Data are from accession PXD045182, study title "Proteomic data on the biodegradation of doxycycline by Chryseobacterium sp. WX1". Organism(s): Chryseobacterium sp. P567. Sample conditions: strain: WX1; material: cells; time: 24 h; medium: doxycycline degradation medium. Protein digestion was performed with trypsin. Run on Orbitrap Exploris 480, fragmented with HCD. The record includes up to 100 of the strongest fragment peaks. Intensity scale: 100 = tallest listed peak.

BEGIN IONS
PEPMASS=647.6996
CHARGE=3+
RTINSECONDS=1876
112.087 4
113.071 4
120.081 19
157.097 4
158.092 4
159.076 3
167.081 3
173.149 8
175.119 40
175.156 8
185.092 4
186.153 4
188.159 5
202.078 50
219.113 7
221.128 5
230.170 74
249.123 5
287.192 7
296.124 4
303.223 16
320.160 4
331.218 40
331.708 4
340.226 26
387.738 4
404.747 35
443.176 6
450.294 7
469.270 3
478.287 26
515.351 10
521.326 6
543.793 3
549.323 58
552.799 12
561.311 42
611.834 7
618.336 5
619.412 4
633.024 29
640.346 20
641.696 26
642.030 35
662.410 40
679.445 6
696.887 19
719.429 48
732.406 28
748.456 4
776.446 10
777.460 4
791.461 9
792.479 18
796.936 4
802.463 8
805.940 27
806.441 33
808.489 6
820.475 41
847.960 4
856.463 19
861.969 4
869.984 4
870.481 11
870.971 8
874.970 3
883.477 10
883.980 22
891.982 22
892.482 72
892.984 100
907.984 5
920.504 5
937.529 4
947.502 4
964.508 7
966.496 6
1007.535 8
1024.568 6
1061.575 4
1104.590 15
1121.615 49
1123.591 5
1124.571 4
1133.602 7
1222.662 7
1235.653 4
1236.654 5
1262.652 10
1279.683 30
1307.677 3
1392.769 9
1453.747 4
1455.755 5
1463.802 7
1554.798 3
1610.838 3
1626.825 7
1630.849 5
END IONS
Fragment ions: 175.119: y1 +R; 679.445: y3 +FK[TMT6plex]; 340.226: y3++; 808.489: y4 +E; 404.747: y4++; 937.529: y5 +E; 469.270: y5++; 1024.568: y6 +S; 1121.615: y7 +P; 561.311: y7++; 1222.662: y8 +T; 611.834: y8++; 1279.683: y9 +G; 640.346: y9++; 1392.769: y10 +L; 696.887: y10++; 1463.802: y11 +A; 732.406: y11++; 805.940: y12++ +F; 331.218: b1 +[TMT6plex]-T; 478.287: b2 +F; 549.323: b3 +A; 662.410: b4 +L; 719.429: b5 +G; 820.475: b6 +T; 1133.602: b9 +PSE; 1262.652: b10 +E; 158.092: y1-NH3; 515.351: y2-NH3; 791.461: y4-NH3; 920.504: y5-NH3; 1007.535: y6-NH3; 1104.590: y7-NH3; 552.799: y7-NH3++; 796.936: y12-H2O++; 802.463: b6-H2O; 303.223: a1; 450.294: a2; 521.326: a3; 792.479: a6; 641.696: precursor-H2O+++; 642.030: precursor-NH3+++; 157.097: int(PS-CO); 159.076: int(GT); 167.081: int(PS-H2O); 185.092: int(PS); 219.113: int(FA); 443.176: int(PSEE); 947.502: int(PSEEFK[TMT6plex]); 112.087: imm. R-NH3; 120.081: imm. F; 230.170: tag ion; 806.441: y12++ isotope
Leading candidate: [TMT6plex]-TFALGTPSEEFK[TMT6plex]R
Reliability: almost certain
PTMs: a TMT 6/10/11-plex tag on the N-terminus and a TMT 6/10/11-plex tag on K12; Calculated monoisotopic mass: 1940.0773 Da; Error: -0.2 ppm; Intensity explained: 65%; Bonds covered: 11 of 12; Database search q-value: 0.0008; From protein: Aminopeptidase P family protein (EU348_03315, A0A411DIP1); Observed mass: 1940.077 Da